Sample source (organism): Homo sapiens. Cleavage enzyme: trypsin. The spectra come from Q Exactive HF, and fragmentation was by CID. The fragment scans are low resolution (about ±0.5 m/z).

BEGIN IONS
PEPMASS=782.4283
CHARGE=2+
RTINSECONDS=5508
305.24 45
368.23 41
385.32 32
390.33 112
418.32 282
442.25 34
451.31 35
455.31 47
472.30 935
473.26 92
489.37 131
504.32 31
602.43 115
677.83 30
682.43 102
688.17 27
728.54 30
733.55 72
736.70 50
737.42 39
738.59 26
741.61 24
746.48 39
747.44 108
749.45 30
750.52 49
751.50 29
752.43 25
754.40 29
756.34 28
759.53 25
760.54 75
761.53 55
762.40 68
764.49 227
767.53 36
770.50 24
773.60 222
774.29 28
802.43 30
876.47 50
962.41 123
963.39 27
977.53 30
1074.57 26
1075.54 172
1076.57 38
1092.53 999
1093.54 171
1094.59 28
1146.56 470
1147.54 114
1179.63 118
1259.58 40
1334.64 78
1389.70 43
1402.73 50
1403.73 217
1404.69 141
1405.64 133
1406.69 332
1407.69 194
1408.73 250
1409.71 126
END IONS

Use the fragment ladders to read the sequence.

Precursor record: m/z 782.4283 | charge 2+ | neutral mass 1562.842 Da.

From a start of water plus a proton (19.018), the y ions read from the C-terminal end:
y(n) 385.32: +366.30 = an unread stretch
y(n) 472.30: +86.98 = S
y(n) 802.43: +330.13 = an unread stretch
y(n) 962.41: +159.98 = C(+57.02)
y(n) 1075.54: +113.13 = L/I
y(n) 1146.56: +71.02 = A
Beyond the last y ion, up to the whole peptide (MH+): 417.29 = L/I with the terminal +304.21

In the b series, reading runs from the N-terminus and begins at a proton (1.007):
b1 418.32: +417.31 = L/I with the terminal +304.21
b2 489.37: +71.05 = A
b3 602.43: +113.06 = L/I
b4 762.40: +159.97 = C(+57.02)
b5 876.47: +114.07 = N
b6 977.53: +101.06 = T
b7 1092.53: +115.00 = D
b8 1179.63: +87.10 = S
b10 1389.70: +210.07 = maybe L/I + P; order not shown
The whole peptide (MH+ - H2O) lies 156.14 above the last b ion, matching R

The steps fix (+304.21)-LALC(+57.02)NTDS(210.07 Da)R, where a mass stands for residues that they leave open. Read L as L or I.

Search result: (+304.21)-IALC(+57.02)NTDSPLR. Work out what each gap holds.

PL weighs 210.137, for the gap of 210.07.
Total: 1562.841 Da calculated, 1562.842 Da from the precursor.

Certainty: high, 99%
Labelled peaks: [(368.23, "y3-NH3"), (385.32, "y3"), (390.33, "a1"), (418.32, "b1"), (455.31, "y4-NH3"), (472.30, "y4"), (473.26, "y4 M+1"), (489.37, "b2"), (602.43, "b3"), (762.40, "b4"), (773.60, "p-H2O++"), (802.43, "y7"), (876.47, "b5"), (962.41, "y8"), (963.39, "y8 M+1"), (977.53, "b6"), (1074.57, "b7-H2O"), (1075.54, "y9"), (1076.57, "y9 M+1"), (1092.53, "b7"), (1093.54, "b7 M+1"), (1146.56, "y10"), (1147.54, "y10 M+1"), (1179.63, "b8"), (1259.58, "b9-NH3"), (1389.70, "b10")]